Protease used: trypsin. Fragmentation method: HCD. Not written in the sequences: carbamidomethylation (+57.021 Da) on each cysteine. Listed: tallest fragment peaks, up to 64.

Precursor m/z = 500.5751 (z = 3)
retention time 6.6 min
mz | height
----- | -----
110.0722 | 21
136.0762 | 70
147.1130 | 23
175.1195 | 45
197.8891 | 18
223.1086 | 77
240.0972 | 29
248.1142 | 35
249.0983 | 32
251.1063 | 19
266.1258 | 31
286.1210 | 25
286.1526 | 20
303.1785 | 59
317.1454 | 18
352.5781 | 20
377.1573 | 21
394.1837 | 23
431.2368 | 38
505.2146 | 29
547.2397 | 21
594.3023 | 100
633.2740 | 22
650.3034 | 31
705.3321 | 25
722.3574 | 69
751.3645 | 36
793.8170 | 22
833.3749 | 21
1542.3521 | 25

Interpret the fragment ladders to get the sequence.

The precursor has m/z 500.5751 and charge 3+, which gives a neutral mass of 1498.703 Da.

Start at 19.018 (water plus a proton) and follow the y series from the C-terminus:
y1 175.1195: +156.1017 = R
y2 303.1785: +128.0590 = Q
y3 431.2368: +128.0583 = Q
y4 594.3023: +163.0655 = Y
y5 722.3574: +128.0551 = Q
Delta mass, final y ion to intact peptide (MH+): 777.35 = a gap that this step does not resolve

b series, read from the N-terminus, beginning at a proton (1.007):
b2 266.1258: +265.1185 = possibly H + Q (order not shown)
b3 394.1837: +128.0579 = Q
b5 650.3034: +256.1197 = maybe Q + Q

b 650.3034 plus y 722.3574 differs from the neutral mass plus two protons by 128.06 = Q

What the steps support is <265.1185>Q<256.1197>QQYQQR; they leave the rest open.

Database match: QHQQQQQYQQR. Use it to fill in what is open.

- QH: calculated 265.117, observed 265.1185
- QQ: calculated 256.117, observed 256.1197
Peptide mass: 1498.703 Da (calculated).

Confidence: very high
Matched peaks: 110.0722 (imm H), 136.0762 (imm Y), 175.1195 (y1), 248.1142 (b2-H2O), 249.0983 (b2-NH3), 266.1258 (b2), 286.1526 (y2-NH3), 303.1785 (y2), 317.1454 (b5-NH3++), 377.1573 (b3-NH3), 394.1837 (b3), 431.2368 (y3), 505.2146 (b4-NH3), 594.3023 (y4), 633.2740 (b5-NH3), 650.3034 (b5), 705.3321 (y5-NH3), 722.3574 (y5)